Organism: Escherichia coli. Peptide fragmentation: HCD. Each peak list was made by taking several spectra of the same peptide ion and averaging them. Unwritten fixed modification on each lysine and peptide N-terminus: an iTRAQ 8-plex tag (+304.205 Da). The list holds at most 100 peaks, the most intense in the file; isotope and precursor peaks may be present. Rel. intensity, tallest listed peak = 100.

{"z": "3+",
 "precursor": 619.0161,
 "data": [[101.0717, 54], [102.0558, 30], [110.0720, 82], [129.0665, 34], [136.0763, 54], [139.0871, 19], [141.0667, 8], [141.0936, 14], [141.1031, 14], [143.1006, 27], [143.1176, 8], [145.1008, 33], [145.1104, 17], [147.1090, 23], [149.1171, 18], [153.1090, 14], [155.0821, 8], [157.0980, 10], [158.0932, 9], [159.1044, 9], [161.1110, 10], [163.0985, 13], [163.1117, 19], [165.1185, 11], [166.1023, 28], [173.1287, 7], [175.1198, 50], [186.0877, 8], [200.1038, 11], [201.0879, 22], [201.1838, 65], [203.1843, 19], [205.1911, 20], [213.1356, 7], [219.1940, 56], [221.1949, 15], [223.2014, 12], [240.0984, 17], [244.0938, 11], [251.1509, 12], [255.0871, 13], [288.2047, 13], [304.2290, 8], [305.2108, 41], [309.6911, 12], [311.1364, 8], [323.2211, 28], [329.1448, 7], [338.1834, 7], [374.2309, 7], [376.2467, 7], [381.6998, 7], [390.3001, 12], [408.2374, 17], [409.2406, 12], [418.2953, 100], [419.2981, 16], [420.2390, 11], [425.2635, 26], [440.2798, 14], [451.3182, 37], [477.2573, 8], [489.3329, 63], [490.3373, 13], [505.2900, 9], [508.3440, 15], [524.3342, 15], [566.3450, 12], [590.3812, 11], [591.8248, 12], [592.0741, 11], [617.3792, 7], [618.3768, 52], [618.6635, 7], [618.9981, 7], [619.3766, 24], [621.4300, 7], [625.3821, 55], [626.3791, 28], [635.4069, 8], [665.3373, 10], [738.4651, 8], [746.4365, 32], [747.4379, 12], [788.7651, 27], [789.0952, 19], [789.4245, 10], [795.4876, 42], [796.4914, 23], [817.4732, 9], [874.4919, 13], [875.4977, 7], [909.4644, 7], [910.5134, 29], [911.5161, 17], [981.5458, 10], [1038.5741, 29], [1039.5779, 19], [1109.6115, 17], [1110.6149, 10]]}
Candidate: IAEQAGADGITVHLR
Confidence: high
Mods: only the fixed ones
Share of listed intensity explained: 48%
Backbone bonds with an ion: 13 of 14
Protein match: Pyridoxine 5'-phosphate synthase (pdxJ, P0A794)
Protein's organism: Escherichia coli
Fragment ions:
101.07	imm Q
102.06	imm E
110.07	imm H
158.09	y1-NH3
175.12	y1
200.10	internal AGA
213.14	y3(2+)
244.09	internal GAD
288.20	y2
305.21	cleaved tag
311.14	internal AEQ-H2O
329.14	internal AEQ
338.18	internal TVH
390.30	a1
408.24	y3-NH3
418.30	b1
419.30	b1 13C
425.26	y3
489.33	b2
490.34	b2 13C
524.33	y4
590.38	a3
625.38	y5
626.38	y5 13C
738.47	y6
746.44	b4
747.44	b4 13C
795.49	y7
796.49	y7 13C
817.47	b5
874.49	b6
875.50	b6 13C
910.51	y8
911.52	y8 13C
981.55	y9
1038.57	y10
1039.58	y10 13C
1109.61	y11
1110.61	y11 13C